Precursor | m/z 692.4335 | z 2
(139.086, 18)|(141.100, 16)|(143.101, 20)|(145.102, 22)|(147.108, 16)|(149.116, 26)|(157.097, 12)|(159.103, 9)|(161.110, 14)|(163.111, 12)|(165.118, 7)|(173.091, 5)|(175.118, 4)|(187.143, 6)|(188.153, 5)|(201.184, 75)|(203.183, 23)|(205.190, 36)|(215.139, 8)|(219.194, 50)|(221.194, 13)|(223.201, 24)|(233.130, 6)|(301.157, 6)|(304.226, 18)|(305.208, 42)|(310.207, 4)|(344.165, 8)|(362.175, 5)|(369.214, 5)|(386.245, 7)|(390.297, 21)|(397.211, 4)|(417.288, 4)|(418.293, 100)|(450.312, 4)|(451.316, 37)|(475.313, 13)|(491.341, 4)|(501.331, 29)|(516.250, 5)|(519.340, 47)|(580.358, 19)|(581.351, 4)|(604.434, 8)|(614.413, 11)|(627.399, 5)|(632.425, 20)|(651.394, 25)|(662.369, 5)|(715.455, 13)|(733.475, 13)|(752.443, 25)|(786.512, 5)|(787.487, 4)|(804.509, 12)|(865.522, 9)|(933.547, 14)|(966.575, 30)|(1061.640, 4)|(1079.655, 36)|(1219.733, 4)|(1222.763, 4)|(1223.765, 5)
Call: [+304.2054]-ITITAEK[+304.2054]
Confidence: 99%
PTMs: an iTRAQ 8-plex tag on the N-terminus and an iTRAQ 8-plex tag on K7
Chemical formula: C48[13C]14H110N14[15N]2O18
Error: -5.0 ppm
Explained intensity: 43%
Protein: BiP (Q41074)
Protein's organism: Phaeodactylum tricornutum
Explained peaks:
  418.293 b1
  519.340 b2
  451.316 y1
  966.575 y6
  501.331 b2-H2O
  752.443 y4
  651.394 y3
  390.297 a1
  632.425 b3
  580.358 y2
  933.547 b6
  715.455 b4-H2O
  733.475 b4
  804.509 b5
  614.413 b3-H2O
  865.522 y5
  604.434 a3
  215.139 int(TI)
  187.143 int(TI-CO)
  173.091 int(TA)
  491.341 a2

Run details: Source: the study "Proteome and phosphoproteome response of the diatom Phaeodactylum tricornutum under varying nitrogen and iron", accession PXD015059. The origin of the sample is Phaeodactylum tricornutum. Sample details: material: cells. Digestion: trypsin. The experiment used LTQ Orbitrap Velos as its mass spectrometer.